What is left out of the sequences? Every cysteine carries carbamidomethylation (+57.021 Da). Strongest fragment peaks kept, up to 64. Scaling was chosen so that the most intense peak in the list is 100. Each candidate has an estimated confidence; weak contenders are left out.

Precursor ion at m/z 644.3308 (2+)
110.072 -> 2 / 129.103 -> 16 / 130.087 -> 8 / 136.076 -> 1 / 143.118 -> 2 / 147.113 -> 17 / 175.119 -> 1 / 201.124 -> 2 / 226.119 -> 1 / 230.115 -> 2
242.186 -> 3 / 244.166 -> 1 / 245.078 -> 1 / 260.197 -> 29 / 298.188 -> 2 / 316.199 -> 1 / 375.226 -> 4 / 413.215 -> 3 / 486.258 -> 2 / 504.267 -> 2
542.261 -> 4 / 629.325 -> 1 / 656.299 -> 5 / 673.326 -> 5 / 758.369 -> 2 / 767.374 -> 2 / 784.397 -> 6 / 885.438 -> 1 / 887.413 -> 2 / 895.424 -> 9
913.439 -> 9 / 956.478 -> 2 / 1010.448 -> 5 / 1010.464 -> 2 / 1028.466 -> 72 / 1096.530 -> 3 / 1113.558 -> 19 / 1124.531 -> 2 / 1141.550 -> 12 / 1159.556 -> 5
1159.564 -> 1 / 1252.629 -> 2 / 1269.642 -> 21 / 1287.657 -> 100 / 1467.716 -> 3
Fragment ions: 147.11 (y1), 260.20 (y2), 375.23 (y3), 504.27 (y4), 298.19 (b2), 413.22 (b3), 542.26 (b4), 656.30 (b5), 784.40 (b6), 913.44 (b7), 1028.47 (b8), 1141.55 (b9), 129.10 (y1-H2O), 130.09 (y1-NH3), 242.19 (y2-H2O), 486.26 (y4-H2O), 767.37 (b6-NH3), 895.42 (b7-H2O), 1010.45 (b8-H2O), 1124.53 (b9-NH3), 885.44 (a7), 1113.56 (a9), 1287.66 (precursor), 245.08 (internal DE)
Top candidate: [+27.9949]-LRDENKEDIK (prob. 90%)
Calculated mass: 1286.6466 Da; Error: +0.3 ppm; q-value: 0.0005; Source protein: Biotin carboxylase (SMACR_09567, A0A8S8ZG96); Observed mass: 1286.647 Da; Order taken from the database: L1-R2

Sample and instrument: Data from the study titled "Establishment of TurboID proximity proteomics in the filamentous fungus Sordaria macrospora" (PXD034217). The sample was sourced from Sordaria macrospora. Sample details: material: mycelium; medium: Sordaria Westergaard's medium with 50 nM biotin and 40 mg/L arginine; time: 4 days growth; treatment: biotin boost 10 µM, 30 min; extract: biotin affinity purification (Strep-Tactin). Enzyme used for proteolysis: trypsin. Analysis was carried out on Q Exactive HF. Where isotope peaks gave a fragment's charge, it was converted to its singly charged m/z.